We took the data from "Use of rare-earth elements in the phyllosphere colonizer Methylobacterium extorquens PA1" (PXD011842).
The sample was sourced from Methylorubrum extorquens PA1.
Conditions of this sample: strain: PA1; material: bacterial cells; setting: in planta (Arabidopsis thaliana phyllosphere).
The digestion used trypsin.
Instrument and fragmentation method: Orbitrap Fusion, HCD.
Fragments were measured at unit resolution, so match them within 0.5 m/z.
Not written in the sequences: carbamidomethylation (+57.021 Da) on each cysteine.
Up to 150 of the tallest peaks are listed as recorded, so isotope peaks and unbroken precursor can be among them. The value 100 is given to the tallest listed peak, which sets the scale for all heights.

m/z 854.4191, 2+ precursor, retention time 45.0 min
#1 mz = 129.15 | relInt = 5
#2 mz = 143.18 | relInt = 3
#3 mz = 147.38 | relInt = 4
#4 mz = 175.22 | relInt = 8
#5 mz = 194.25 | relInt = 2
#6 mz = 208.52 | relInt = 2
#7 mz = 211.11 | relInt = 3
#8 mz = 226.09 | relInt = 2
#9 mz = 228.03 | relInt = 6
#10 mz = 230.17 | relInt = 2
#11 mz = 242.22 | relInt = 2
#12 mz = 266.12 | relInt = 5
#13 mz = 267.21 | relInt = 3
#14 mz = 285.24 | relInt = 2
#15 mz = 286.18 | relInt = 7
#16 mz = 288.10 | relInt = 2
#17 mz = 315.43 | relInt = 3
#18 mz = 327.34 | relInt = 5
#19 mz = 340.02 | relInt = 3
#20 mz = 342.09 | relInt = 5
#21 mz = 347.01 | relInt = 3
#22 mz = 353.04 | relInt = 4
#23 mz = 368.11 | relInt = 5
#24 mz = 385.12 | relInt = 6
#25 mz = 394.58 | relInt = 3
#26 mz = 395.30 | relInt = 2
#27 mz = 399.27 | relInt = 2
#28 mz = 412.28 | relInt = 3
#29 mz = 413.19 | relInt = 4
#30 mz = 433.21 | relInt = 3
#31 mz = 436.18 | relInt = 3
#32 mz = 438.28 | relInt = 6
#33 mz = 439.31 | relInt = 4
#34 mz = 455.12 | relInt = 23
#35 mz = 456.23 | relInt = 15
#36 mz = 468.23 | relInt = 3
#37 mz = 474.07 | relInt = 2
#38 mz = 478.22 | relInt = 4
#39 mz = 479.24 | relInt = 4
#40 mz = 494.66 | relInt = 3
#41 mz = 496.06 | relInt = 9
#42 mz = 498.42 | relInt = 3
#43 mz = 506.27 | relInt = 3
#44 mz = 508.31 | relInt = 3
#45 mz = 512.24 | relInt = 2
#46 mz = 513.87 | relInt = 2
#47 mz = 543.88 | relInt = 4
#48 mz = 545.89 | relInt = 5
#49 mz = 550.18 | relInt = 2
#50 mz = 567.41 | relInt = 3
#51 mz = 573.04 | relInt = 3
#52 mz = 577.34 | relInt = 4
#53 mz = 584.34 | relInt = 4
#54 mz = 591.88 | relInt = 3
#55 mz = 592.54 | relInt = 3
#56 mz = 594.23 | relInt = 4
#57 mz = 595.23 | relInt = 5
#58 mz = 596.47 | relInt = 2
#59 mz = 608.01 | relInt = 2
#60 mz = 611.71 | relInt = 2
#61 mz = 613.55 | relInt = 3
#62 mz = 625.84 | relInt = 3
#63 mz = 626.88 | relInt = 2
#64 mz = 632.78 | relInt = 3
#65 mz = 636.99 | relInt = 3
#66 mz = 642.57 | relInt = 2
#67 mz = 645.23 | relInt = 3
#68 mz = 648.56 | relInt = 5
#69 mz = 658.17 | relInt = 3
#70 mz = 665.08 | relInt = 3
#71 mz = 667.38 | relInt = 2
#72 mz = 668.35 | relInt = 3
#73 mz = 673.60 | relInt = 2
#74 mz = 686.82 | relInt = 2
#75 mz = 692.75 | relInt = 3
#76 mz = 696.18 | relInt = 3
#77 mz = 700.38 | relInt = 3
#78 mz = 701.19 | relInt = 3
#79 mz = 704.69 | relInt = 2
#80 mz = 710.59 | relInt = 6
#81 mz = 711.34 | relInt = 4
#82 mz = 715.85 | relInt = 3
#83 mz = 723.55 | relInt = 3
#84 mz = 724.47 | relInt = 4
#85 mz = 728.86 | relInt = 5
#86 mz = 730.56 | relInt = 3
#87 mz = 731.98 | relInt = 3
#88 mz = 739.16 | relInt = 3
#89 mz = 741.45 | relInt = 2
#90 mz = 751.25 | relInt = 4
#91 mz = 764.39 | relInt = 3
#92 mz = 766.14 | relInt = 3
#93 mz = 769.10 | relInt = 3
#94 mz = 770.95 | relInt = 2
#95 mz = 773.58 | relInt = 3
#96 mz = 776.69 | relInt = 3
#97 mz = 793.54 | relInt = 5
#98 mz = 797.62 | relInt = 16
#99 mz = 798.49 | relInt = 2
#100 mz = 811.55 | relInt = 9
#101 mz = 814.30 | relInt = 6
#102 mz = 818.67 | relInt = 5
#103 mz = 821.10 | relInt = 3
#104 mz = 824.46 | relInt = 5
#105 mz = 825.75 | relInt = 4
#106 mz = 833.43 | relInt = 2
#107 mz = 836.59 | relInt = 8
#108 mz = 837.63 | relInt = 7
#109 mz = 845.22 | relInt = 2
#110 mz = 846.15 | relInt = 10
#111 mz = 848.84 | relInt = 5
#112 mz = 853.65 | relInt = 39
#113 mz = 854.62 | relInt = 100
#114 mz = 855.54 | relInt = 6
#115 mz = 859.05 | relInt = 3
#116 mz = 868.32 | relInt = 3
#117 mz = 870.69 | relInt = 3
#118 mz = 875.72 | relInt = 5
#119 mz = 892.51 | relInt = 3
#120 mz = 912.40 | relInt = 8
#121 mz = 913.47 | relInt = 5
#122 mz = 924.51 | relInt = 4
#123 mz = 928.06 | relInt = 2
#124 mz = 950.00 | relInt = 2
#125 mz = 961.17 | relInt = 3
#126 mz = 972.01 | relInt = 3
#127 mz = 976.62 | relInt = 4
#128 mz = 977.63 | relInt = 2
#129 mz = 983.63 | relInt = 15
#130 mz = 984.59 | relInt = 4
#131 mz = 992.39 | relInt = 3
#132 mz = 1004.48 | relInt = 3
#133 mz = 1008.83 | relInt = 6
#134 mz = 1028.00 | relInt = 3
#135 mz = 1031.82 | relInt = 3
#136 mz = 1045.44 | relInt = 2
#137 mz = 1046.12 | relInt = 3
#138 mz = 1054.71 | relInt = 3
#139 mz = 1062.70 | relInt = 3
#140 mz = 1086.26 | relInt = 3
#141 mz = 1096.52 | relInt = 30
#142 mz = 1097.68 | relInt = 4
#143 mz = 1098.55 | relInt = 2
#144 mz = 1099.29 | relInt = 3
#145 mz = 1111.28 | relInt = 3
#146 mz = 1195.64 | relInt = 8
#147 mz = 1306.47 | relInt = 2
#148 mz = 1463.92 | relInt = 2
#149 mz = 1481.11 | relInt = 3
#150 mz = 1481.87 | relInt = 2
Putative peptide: VQNGNVIADSGESYVR
Probability: 99%
Calculated mass: 1706.8224 Da | Mass error: +0.7 ppm | Explained intensity: 19% | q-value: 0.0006 | Measured neutral mass: 1706.824 Da | Order not shown by the fragments: V1-Q2, G11-V15
Labelled peaks: 175.22 y1 | 710.59 y6 | 797.62 y7 | 912.40 y8 | 983.63 y9 | 1096.52 y10 | 1195.64 y11 | 228.03 b2 | 342.09 b3 | 399.27 b4 | 1463.92 y14-NH3 | 211.11 b2-NH3 | 594.23 b6-H2O | 595.23 b6-NH3 | 584.34 a6 | 798.49 y7 iso1 | 913.47 y8 iso1 | 984.59 y9 iso1 | 1097.68 y10 iso1